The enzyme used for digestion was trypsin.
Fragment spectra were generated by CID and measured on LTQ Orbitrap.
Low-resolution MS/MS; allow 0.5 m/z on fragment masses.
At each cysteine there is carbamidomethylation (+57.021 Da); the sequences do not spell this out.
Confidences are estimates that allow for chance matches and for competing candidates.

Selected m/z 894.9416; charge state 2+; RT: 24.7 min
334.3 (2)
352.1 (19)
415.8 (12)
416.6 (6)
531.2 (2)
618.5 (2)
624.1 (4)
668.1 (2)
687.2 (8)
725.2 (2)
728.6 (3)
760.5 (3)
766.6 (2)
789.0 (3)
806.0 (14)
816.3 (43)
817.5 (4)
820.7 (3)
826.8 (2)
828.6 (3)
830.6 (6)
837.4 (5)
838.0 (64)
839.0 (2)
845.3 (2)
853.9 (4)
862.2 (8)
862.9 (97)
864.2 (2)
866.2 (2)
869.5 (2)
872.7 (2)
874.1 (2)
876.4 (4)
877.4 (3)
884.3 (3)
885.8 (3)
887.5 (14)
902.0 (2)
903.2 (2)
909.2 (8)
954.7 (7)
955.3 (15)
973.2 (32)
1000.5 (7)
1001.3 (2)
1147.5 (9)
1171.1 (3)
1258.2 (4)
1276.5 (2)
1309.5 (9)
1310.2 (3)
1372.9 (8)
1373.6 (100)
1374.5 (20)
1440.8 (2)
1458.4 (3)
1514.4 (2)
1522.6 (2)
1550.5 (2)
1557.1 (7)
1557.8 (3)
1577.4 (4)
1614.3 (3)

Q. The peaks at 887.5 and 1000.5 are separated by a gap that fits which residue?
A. The peaks are 113.0 apart, matching leucine or isoleucine (L/I) with residue mass 113.1.

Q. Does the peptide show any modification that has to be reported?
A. Yes. Present: oxidation on M5 and oxidation on M8.

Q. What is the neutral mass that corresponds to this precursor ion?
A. 1787.869 Da, from (m/z − 1.00728) × 2.

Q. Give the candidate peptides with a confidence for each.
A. GGPGM(+15.99)PEM(+15.99)LAPTSSIVGR
Match confidence: almost certain

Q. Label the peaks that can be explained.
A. {"y13": 1373.6, "y16++": 838.0, "y8": 816.3, "b10": 973.2, "y13 M+1": 1374.5, "b10-H2O": 955.3, "y9": 887.5, "b5": 415.8, "y11": 1147.5, "y13++": 687.2, "y10": 1000.5, "b7-H2O": 624.1, "y8 M+1": 817.5, "p-H2O++": 885.8, "b9-H2O": 884.3, "b15": 1458.4, "b16": 1557.8, "y12": 1276.5, "y5": 531.2}

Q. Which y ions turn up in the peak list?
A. y5, y8, y9, y10, y11, y12, y13 and y16.

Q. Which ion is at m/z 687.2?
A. What appears at m/z 687.2 is y13++, namely the last 13 residues (PEMLAPTSSIVGR), charge 2+.